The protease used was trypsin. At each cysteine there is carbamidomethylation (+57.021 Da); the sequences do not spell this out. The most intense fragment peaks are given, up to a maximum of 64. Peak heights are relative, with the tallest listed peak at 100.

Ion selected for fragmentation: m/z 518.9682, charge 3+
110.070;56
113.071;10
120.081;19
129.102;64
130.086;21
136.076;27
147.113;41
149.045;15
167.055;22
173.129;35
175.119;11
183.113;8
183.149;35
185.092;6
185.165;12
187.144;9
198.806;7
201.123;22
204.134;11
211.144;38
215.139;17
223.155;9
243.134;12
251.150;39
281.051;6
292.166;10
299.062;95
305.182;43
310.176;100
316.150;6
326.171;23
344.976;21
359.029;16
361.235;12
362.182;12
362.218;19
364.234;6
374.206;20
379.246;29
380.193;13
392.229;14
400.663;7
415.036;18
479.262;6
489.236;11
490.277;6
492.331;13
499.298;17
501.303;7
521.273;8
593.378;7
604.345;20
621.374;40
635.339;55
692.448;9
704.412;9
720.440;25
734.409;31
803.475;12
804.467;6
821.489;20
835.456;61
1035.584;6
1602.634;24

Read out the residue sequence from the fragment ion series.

For precursor m/z 518.9682 and charge 3+: neutral mass 1553.883 Da.

y series read C-terminus first; origin at water plus a proton (19.018):
y1 147.113: +128.095 = K
y2 310.176: +163.063 = Y
y? 635.339: +325.163 = a stretch of undetermined residues
y? 734.409: +99.070 = V
y? 835.456: +101.047 = T
From the last y ion to the intact peptide (MH+): 719.43 = a stretch of undetermined residues

The b ladder begins at 1.007 (a proton) and is read from the N-terminus:
b? 379.246: +378.239 = a stretch of undetermined residues
b? 492.331: +113.085 = L/I
b? 621.374: +129.043 = E
b? 720.440: +99.066 = V
b? 821.489: +101.049 = T
b? 1035.584: +214.095 = a gap that could be D + V

Given the precursor mass, the b ion at 1035.584 and the y ion at 635.339 break bonds that are 115.03 apart: D
Given the precursor mass, the b ion at 1035.584 and the y ion at 310.176 break bonds that are 210.14 apart: a gap that could be L/I + P

Reading, N- to C-terminus: [gap 378.239]LEVTVD[gap 210.14]YK (unresolved stretches are given as masses). Leu and Ile weigh the same, so both are written L.

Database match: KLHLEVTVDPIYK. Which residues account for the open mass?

378.239: KLH, 378.238 by calculation
210.14: PI, 210.137 by calculation
Calculated mass 1553.882 Da; observed 1553.883 Da.

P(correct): 99%
What each peak is: 110.070 -> H immonium, 129.102 -> y1-18, 130.086 -> y1-17, 136.076 -> Y immonium, 147.113 -> y1, 173.129 -> internal VT-28, 183.113 -> internal VT-18, 183.149 -> internal PI-28, 201.123 -> internal VT, 211.144 -> internal PI, 215.139 -> internal LE-28, 223.155 -> internal LH-28, 243.134 -> internal LE, 251.150 -> internal LH, 292.166 -> y2-18, 310.176 -> y2, 316.150 -> internal TVD, 326.171 -> internal DPI, 361.235 -> b3-18, 362.182 -> internal HLE-18, 362.218 -> b3-17, 364.234 -> internal LHL, 374.206 -> internal PIY, 379.246 -> b3, 380.193 -> internal HLE, 479.262 -> internal HLEV, 489.236 -> internal DPIY, 492.331 -> b4, 593.378 -> a5, 604.345 -> b5-17, 621.374 -> b5, 635.339 -> y5, 692.448 -> a6, 720.440 -> b6, 734.409 -> y6, 803.475 -> b7-18, 804.467 -> b7-17, 821.489 -> b7, 835.456 -> y7, 1035.584 -> b9